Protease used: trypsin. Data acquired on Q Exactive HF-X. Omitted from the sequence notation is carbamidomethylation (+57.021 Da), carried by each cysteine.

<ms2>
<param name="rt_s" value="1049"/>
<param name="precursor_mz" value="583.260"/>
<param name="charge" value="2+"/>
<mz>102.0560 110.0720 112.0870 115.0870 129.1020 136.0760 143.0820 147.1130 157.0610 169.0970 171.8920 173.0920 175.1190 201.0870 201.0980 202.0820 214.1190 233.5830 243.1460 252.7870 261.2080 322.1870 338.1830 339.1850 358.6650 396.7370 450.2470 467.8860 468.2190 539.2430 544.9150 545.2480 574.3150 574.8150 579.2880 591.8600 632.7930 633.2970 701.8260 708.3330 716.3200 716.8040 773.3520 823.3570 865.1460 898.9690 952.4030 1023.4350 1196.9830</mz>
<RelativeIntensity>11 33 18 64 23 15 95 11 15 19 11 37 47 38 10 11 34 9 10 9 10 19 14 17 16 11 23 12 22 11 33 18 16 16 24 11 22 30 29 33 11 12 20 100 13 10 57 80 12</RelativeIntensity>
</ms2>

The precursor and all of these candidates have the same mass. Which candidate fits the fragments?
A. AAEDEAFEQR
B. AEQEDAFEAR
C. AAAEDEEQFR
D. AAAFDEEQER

C

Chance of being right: 0.99
Fragment assignments: {"102.0560": "E immonium", "112.0870": "R-NH3 immonium", "115.0870": "a2", "143.0820": "b2", "173.0920": "internal AE-CO", "175.1190": "y1", "201.0870": "internal AE", "214.1190": "b3", "322.1870": "y2", "450.2470": "y3", "579.2880": "y4", "708.3330": "y5", "823.3570": "y6", "952.4030": "y7", "1023.4350": "y8"}